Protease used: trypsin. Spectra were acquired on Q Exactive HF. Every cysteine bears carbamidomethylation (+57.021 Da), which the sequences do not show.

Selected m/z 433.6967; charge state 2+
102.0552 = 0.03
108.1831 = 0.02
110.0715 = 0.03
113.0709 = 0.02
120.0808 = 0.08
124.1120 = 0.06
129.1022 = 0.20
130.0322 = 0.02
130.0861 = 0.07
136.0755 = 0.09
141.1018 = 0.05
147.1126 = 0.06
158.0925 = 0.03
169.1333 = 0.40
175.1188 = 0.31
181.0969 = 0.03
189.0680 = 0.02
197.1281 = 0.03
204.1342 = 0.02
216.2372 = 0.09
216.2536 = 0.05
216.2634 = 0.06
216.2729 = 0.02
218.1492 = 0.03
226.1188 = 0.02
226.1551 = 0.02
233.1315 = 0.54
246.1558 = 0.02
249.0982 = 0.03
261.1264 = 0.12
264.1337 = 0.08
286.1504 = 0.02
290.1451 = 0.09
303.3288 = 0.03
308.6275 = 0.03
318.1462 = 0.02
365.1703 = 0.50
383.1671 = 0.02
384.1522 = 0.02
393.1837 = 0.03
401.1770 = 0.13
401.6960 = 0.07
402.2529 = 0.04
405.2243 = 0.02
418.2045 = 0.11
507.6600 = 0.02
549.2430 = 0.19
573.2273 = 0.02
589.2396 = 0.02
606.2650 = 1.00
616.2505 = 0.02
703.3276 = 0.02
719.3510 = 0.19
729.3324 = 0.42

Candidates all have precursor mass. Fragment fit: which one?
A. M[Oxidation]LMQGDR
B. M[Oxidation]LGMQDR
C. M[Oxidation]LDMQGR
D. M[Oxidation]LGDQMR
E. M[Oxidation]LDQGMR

B; M[Oxidation]LGMQDR.

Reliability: 0.99
Identified fragments: 175.1188 y1; 290.1451 y2; 418.2045 y3; 549.2430 y4; 606.2650 y5; 719.3510 y6; 261.1264 b2; 318.1462 b3; 158.0925 y1-NH3; 401.1770 y3-NH3; 589.2396 y5-NH3; 197.1281 b2-CH4SO; 233.1315 a2; 401.6960 parent-CH4SO²⁺; 189.0680 int. GM